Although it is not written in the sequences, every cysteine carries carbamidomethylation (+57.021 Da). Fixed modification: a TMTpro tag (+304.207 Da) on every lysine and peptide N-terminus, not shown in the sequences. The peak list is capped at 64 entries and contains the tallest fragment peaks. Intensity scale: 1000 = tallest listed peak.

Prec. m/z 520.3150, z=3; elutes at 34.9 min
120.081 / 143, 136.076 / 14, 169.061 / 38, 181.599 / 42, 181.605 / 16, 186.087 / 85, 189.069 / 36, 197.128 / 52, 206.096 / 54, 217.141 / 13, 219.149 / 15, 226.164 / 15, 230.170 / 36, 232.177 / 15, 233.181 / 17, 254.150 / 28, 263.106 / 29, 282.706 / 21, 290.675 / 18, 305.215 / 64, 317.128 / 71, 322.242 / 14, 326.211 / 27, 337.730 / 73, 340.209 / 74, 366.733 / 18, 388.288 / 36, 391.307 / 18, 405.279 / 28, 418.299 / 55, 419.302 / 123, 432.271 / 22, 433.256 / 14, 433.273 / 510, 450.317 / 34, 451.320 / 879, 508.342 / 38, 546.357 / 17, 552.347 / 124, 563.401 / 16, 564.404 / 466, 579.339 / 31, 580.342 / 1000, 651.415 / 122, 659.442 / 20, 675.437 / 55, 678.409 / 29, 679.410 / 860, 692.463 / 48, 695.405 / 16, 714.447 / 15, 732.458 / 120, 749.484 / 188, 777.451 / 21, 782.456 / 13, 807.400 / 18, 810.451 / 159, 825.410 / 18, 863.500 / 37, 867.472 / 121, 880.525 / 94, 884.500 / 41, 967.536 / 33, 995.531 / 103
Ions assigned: 120.081 [imm. F] | 186.087 [GQ internal] | 189.069 [MG internal] | 226.164 [y1++] | 282.706 [y2++] | 305.215 [cleaved tag] | 317.128 [MGQ internal] | 366.733 [y4-NH3++] | 405.279 [a1+] | 433.273 [b1+] | 451.320 [y1+] | 552.347 [a2+] | 564.404 [y2+] | 580.342 [b2+] | 651.415 [a3+] | 675.437 [y3-NH3+] | 679.410 [b3+] | 692.463 [y3+] | 732.458 [y4-NH3+] | 749.484 [y4+] | 782.456 [a4+] | 810.451 [b4+] | 863.500 [y5-NH3+] | 867.472 [b5+] | 880.525 [y5+] | 967.536 [a6+] | 995.531 [b6+]
Proposed peptide: QFVMGQLK 0.99
Modified residues: only the fixed ones | Monoisotopic mass: 1557.9198 Da | Share of listed intensity explained: 82% | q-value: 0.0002

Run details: In terms of species, the sample is from Mus musculus. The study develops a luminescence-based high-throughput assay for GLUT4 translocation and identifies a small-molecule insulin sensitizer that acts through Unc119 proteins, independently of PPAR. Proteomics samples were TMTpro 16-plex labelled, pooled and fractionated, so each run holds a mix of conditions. Recorded for this sample: multiplex: pooled TMTpro-16plex channels of mixed experimental conditions. Digest: trypsin. Tandem mass spectra were obtained on Orbitrap Eclipse by means of HCD fragmentation.